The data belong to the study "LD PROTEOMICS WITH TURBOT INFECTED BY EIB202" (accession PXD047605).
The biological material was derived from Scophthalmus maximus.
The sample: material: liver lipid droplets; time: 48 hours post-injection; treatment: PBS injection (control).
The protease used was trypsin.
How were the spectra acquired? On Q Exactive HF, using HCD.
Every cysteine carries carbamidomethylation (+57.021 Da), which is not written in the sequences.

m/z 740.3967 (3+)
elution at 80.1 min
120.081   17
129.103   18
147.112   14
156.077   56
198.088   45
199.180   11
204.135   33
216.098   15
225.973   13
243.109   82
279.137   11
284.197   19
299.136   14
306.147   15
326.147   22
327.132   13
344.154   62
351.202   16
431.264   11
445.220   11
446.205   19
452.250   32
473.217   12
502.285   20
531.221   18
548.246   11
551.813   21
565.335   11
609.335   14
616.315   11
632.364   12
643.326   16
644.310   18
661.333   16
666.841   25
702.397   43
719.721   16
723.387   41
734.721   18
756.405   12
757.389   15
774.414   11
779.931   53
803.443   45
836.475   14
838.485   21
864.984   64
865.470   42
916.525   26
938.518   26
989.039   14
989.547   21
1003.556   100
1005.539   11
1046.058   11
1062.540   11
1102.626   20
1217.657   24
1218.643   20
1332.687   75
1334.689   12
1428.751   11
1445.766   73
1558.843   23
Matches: unidentified
Neutral mass: 2218.168 Da